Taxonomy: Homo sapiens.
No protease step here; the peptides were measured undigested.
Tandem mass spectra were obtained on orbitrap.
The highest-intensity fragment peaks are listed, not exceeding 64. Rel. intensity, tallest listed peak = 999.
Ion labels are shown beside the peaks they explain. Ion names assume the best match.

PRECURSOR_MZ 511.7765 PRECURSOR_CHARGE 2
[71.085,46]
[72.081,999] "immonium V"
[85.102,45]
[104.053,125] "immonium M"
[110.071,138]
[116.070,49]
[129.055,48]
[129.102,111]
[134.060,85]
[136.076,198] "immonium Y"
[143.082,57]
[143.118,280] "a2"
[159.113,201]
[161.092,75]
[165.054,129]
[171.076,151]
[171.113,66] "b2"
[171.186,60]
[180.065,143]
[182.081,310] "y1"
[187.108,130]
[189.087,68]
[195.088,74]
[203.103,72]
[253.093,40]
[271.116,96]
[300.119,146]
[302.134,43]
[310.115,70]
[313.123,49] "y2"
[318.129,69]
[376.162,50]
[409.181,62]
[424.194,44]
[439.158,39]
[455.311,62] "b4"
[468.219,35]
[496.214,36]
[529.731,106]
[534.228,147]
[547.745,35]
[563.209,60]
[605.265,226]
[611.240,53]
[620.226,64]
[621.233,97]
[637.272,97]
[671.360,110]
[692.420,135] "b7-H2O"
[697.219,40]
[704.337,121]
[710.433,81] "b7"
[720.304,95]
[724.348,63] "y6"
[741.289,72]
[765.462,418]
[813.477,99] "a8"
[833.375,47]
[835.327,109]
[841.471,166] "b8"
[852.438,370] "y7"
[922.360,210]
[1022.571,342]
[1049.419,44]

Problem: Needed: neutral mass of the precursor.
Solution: By the relation M = (m/z − 1.00728) × 2, M is 1021.538 Da.

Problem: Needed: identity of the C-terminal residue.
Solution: Tyrosine (Y).

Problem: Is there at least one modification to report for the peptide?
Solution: Modifications to report: none.

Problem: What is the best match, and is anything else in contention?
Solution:
#1 AVKRPASMY: 99%

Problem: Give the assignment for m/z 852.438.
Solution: The ion y7 gives the peak at m/z 852.438; it corresponds to the last 7 residues (KRPASMY), charge 1+.

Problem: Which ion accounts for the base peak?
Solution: What appears at m/z 72.081 is immonium V, namely the immonium ion of valine.

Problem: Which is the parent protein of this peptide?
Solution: Tripartite motif-containing protein 2 (TRIM2, Q9C040), residues 450 to 458.

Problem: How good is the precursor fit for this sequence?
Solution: From the calculated m/z, 511.7762, an error of +0.5 ppm follows.